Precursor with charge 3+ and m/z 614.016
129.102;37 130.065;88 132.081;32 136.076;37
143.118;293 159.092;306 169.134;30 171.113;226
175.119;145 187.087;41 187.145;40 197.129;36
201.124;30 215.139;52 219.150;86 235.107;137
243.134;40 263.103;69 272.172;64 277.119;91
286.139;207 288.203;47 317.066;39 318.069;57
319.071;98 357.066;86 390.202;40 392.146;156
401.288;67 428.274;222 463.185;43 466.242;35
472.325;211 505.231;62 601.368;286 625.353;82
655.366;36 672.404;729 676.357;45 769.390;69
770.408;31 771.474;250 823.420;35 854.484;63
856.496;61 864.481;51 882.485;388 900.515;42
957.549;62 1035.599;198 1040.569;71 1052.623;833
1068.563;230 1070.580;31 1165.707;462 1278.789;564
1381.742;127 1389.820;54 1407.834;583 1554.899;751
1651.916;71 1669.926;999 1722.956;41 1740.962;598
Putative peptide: VADFEILPVSLLDRPR
Estimated probability: 0.99
Modifications: none | Theoretical neutral mass: 1839.0254 Da | Bond coverage: 11 of 15 | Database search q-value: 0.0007 | Source protein: Aerobic cobaltochelatase subunit CobN (cobN, Q9HZQ3) | Residues: 932-947 | Order not shown by the fragments: P8-V9, S10-D13
Fragment matches:
mz,ion
143.118,a2
169.134,int(PV-CO)
171.113,b2
175.119,y1
197.129,int(PV)
201.124,int(SL)
215.139,int(EI-CO)
235.107,int(DF-CO)
243.134,int(EI)
263.103,int(DF)
272.172,y2
277.119,int(FE)
286.139,b3
390.202,int(FEI)
392.146,int(DFE)
428.274,y3
463.185,int(ADFE)
505.231,int(DFEI)
625.353,int(PVSLLD)
770.408,b7-H2O
856.496,y7
1035.599,y9-NH3
1052.623,y9
1165.707,y10
1278.789,y11
1389.820,y12-H2O
1407.834,y12
1554.899,y13
1651.916,y14-H2O
1669.926,y14
1722.956,y15-H2O
1740.962,y15
Probably co-isolated: FVGIHTGGIWVAEALLR (3+, m/z 613.68): y2 288.203, y3 401.288, y4 472.325, y5 601.368, y6 672.404, y7 771.474, b9 882.485, y8 957.549, b10 1068.563

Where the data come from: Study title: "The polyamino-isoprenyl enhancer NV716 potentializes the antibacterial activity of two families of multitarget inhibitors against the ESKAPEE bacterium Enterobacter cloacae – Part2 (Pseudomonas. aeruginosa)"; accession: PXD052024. Sampled organism(s): Pseudomonas aeruginosa BWHPSA046. Target proteins of the cyclophostin/cyclipostin analog inhibitor probe CyC32yne were captured from a total lysate of Pseudomonas aeruginosa PAO1 by click-chemistry activity-based protein profiling. Probe-treated lysate was compared with a DMSO control lysate by label-free proteomics. Experimental condition: strain: PAO1; material: total cell lysate; extract: streptavidin enrichment of desthiobiotin-clicked proteins. Cleavage enzyme: trypsin. The peptides were measured on Q Exactive Plus. Multiply charged fragments may be listed at their singly charged m/z, since the data were charge-deconvoluted.